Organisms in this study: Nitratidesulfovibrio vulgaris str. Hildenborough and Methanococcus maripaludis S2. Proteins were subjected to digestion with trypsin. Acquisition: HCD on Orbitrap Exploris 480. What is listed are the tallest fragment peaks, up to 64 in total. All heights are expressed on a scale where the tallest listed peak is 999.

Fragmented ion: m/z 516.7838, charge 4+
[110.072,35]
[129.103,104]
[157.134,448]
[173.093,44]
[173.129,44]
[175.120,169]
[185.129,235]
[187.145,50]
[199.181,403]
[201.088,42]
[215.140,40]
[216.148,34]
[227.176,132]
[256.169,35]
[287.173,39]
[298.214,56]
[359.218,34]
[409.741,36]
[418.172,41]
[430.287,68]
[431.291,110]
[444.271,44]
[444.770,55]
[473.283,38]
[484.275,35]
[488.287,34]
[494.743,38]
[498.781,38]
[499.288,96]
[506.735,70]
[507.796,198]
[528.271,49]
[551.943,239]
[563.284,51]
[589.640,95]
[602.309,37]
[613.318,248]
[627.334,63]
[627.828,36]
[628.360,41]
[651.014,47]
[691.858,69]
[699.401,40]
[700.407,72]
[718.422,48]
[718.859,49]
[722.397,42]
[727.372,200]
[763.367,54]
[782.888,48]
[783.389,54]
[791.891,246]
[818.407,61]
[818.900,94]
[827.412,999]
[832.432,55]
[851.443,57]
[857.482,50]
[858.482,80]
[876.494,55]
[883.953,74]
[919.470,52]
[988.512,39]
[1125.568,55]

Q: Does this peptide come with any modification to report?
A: No modification to report.

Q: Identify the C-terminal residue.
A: K (lysine).

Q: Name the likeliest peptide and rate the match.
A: LLAIAEAEKHHEQRYQK [99%]

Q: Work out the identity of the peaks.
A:
110.072 imm(H)
129.103 y1-H2O
157.134 int LA-CO
173.093 int AE-CO
185.129 int LA
199.181 a2
201.088 int AE
227.176 b2
256.169 int AIA
298.214 b3
528.271 y12+++
551.943 y13+++
563.284 y8++
589.640 y14+++
613.318 y15+++
627.334 y9++
651.014 y16+++
691.858 y10++
718.859 y11-NH3++
722.397 y5
727.372 y11++
782.888 y12-H2O++
783.389 y12-NH3++
791.891 y12++
818.407 y13-H2O++
818.900 y13-NH3++
827.412 y13++
851.443 y6
883.953 y14++
919.470 y15++
988.512 y7
1125.568 y8

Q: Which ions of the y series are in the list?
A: y5, y6, y7, y8, y9, y10, y11, y12, y13, y14, y15 and y16.

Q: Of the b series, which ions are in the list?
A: b2 and b3.

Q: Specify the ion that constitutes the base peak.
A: At m/z 827.412 the ion is y13++, which denotes the last 13 residues (AEAEKHHEQRYQK), charge 2+.